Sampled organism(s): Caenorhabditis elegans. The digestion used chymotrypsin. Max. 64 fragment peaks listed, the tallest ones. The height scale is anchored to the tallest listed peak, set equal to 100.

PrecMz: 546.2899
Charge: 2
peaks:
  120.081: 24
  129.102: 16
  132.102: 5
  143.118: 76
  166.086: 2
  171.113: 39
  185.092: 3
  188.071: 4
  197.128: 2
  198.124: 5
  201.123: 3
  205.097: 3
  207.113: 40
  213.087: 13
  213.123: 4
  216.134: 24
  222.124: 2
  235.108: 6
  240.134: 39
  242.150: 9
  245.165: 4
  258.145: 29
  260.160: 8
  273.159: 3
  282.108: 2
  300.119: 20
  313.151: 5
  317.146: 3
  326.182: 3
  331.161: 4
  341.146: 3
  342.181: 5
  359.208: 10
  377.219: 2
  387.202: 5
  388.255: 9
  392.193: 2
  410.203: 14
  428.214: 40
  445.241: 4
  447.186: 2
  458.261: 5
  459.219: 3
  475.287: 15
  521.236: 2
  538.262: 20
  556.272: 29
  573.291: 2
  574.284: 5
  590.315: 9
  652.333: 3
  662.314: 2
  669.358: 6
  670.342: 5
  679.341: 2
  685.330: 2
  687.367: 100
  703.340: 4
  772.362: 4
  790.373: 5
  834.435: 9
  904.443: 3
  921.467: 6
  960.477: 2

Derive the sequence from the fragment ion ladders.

Precursor: m/z 546.2899; charge: 2+; neutral mass: 1090.565 Da.

Starting from water plus a proton (19.018), the y series reads from the C-terminus:
y1 132.102: +113.084 = L/I
y2 260.160: +128.058 = Q
y3 388.255: +128.095 = K
y4 475.287: +87.032 = S
y5 590.315: +115.028 = D
y6 687.367: +97.052 = P
y7 834.435: +147.068 = F
y8 921.467: +87.032 = S
Gap between the last y ion and the whole peptide (MH+): 170.11 = a gap that may be A + V, or G + L/I (this step gives no order)

b series | from N-terminus | start H+ (1.007):
b2 171.113: +170.106 = a gap that may be A + V, or G + L/I (this step gives no order)
b3 258.145: +87.032 = S
b ion 960.477: +702.332 = a stretch that the mass alone does not identify
Delta (MH+ - H2O - last b): 113.08 = L/I

That gives {170.106}SFPDSKQL; these steps do not settle the rest. I and L are not distinguished.

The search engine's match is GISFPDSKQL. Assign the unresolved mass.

- GI: calculated 170.106, observed 170.106
Total: 1090.566 Da calculated, 1090.565 Da from the precursor.

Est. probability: 0.99
Annotation: Imm-F = 120.081, y1 = 132.102, a2 = 143.118, b2 = 171.113, int(PD-CO) = 185.092, int(SK-H2O) = 198.124, int(IS) = 201.123, int(SF-CO) = 207.113, int(PD) = 213.087, int(SK) = 216.134, int(SF) = 235.108, b3-H2O = 240.134, y2-H2O = 242.150, b3 = 258.145, y2 = 260.160, int(PDS-H2O) = 282.108, int(PDS) = 300.119, int(DSK-H2O) = 313.151, int(DSK) = 331.161, b4-H2O = 387.202, y3 = 388.255, int(PDSK) = 428.214, int(ISFP) = 445.241, int(SFPD) = 447.186, y4-NH3 = 458.261, int(DSKQ) = 459.219, y4 = 475.287, int(PDSKQ) = 556.272, y5-NH3 = 573.291, y5 = 590.315, y6-H2O = 669.358, y6-NH3 = 670.342, y6 = 687.367, y7 = 834.435, y8-NH3 = 904.443, y8 = 921.467, b9 = 960.477